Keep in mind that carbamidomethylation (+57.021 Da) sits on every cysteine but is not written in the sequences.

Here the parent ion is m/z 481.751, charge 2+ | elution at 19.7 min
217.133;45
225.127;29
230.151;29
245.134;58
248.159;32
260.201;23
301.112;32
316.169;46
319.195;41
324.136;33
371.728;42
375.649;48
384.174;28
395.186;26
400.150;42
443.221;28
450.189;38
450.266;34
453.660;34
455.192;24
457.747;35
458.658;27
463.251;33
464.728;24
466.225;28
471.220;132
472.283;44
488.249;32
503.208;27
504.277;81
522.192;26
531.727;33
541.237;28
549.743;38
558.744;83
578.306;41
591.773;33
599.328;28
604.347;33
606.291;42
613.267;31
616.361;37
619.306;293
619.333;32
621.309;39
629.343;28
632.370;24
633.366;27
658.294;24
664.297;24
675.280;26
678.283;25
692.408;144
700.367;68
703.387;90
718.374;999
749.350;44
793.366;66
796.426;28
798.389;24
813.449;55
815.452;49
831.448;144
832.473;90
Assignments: {"217.133": "a2", "230.151": "y2-H2O", "245.134": "b2", "248.159": "y2", "301.112": "int DNA", "319.195": "y3", "504.277": "y5", "619.306": "y6", "700.367": "y7-H2O", "718.374": "y7", "798.389": "b8-H2O", "813.449": "y8-H2O", "831.448": "y8"}
Match: MLVDNAATK, 99%
Cleavages seen: 6 of 8
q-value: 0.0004

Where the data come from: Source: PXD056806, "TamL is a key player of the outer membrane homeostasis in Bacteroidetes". The sample is from Flavobacterium johnsoniae. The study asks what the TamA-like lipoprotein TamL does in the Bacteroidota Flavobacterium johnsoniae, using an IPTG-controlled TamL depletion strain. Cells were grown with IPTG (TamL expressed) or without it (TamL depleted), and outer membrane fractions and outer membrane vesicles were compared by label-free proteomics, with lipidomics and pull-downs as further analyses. Sample conditions: medium: CYE medium. Digestion protease: trypsin. Instrument for these spectra: timsTOF Pro.